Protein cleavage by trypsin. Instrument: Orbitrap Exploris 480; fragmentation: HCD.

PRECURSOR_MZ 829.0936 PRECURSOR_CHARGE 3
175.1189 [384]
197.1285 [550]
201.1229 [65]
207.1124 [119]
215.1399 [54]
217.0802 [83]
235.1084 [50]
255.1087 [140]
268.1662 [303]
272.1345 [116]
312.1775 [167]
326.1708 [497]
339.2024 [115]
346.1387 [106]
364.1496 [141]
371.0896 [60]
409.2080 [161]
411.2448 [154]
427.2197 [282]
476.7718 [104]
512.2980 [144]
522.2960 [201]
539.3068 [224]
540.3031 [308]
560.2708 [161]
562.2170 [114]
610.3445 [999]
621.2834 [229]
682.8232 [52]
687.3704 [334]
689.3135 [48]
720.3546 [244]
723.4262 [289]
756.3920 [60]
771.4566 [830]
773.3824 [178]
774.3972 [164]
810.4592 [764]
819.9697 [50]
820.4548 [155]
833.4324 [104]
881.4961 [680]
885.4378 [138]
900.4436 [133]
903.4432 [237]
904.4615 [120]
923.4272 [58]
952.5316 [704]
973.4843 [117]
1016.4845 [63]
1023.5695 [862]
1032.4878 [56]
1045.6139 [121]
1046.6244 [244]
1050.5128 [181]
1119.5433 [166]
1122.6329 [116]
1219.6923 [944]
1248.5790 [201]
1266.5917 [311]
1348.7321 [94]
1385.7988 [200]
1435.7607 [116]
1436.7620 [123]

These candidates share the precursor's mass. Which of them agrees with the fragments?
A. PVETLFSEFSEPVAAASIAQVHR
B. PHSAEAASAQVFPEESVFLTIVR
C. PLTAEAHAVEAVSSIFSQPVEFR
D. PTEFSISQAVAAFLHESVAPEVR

A. How many b and y ions does each candidate match? 25 for A, 2 for B, 2 for C and 1 for D.

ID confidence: 99%
Fragment annotation: 175.1189 y1, 197.1285 b2, 201.1229 internal-SI, 207.1124 internal-FS-CO, 215.1399 internal-TL, 217.0802 internal-SE, 235.1084 internal-FS, 268.1662 internal-PVA, 312.1775 y2, 326.1708 b3, 339.2024 internal-PVAA, 346.1387 internal-FSE-H2O, 364.1496 internal-FSE, 409.2080 b4-H2O, 411.2448 y3, 427.2197 b4, 476.7718 y9²⁺, 522.2960 b5-H2O, 539.3068 y4, 540.3031 b5, 610.3445 y5, 687.3704 b6, 723.4262 y6, 756.3920 b7-H2O, 774.3972 b7, 810.4592 y7, 881.4961 y8, 885.4378 b8-H2O, 903.4432 b8, 952.5316 y9, 973.4843 y18²⁺, 1023.5695 y10, 1050.5128 b9, 1119.5433 b10-H2O, 1122.6329 y11, 1219.6923 y12, 1248.5790 b11-H2O, 1266.5917 b11, 1348.7321 y13, 1435.7607 y14, 1436.7620 y14 13C